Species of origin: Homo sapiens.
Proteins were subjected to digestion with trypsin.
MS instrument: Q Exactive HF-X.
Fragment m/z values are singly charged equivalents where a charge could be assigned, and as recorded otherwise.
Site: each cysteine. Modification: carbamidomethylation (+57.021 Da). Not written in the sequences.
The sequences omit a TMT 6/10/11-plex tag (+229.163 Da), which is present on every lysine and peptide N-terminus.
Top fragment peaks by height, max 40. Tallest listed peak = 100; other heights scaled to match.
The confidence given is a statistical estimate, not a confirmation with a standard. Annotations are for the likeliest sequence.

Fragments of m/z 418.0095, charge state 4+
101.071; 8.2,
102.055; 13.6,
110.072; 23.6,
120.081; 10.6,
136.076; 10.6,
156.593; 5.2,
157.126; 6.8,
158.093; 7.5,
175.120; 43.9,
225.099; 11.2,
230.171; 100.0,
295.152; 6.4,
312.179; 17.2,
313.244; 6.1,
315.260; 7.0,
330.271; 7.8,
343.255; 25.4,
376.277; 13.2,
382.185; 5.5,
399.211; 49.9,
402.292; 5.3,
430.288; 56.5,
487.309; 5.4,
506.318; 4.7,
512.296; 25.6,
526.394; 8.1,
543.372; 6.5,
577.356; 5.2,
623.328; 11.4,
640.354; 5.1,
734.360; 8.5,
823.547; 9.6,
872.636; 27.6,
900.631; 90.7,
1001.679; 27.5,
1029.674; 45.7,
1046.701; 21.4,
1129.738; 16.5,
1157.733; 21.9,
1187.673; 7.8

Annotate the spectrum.
175.120: y1
312.179: y2
156.593: y2^2
399.211: y3
512.296: y4
640.354: y5
343.255: b1
430.288: b2
543.372: b3
900.631: b4
1029.674: b5
1157.733: b6
158.093: y1-17
295.152: y2-17
382.185: y3-17
623.328: y5-17
315.260: a1
402.292: a2
872.636: a4
1001.679: a5
1129.738: a6
225.099: internal SH
487.309: internal KE
101.071: imm Q
102.055: imm E
110.072: imm H
230.171: intact tag

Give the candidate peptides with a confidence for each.
LSLKEQLSHR (prob. 99%)